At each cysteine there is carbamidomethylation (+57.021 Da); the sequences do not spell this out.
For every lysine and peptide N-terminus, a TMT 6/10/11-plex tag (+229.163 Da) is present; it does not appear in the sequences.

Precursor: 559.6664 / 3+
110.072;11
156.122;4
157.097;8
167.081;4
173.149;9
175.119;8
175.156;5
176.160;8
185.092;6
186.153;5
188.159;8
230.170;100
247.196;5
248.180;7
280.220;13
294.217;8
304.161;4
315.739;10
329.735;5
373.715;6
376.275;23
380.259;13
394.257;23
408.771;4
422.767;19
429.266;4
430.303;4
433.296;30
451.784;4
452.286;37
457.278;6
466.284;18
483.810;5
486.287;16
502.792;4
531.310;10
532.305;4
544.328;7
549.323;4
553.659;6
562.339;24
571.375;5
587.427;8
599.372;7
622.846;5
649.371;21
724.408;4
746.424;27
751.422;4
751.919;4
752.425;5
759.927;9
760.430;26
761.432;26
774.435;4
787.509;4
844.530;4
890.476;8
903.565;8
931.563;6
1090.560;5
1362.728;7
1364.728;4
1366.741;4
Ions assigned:
* 376.28 = y1+ +K
* 433.30 = y2+ +G
* 562.34 = y3+ +E
* 649.37 = y4+ +S
* 746.42 = y5+ +P
* 373.72 = y5++
* 890.48 = y7+ +GS
* 1090.56 = y9+ +AE
* 587.43 = b1+ +K
* 294.22 = b1++
* 329.74 = b2++ +A
* 787.51 = b3+ +E
* 394.26 = b3++
* 844.53 = b4+ +G
* 422.77 = b4++
* 931.56 = b5+ +S
* 466.28 = b5++
* 622.85 = b8++ +PSE
* 544.33 = y3-H2O+
* 457.28 = b5-H2O++
* 549.32 = b7-H2O++
* 903.57 = a5+
* 553.66 = precursor-H2O+++
* 230.17 = whole tag
Proposed sequence: KAEGSPSEGK
P(correct): 99%
PTMs: only the fixed ones
Monoisotopic mass: 1675.9713 Da
Precursor error: +3.6 ppm
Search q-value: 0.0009
Protein: Ribosome-binding protein 1 (RRBP1, Q9P2E9)
Organism: Homo sapiens

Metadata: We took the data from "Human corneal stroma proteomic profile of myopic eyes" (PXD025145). The sample analysed here came from Homo sapiens. Sample details: run type: fraction series; material: corneal stroma tissue (surgical lenticule); clinical group: myopia; tmt channels: low myopia (3 pools) and high myopia (3 pools); fraction: fraction 5. The protein sample was treated with trypsin for digestion. Setup: Q Exactive, HCD.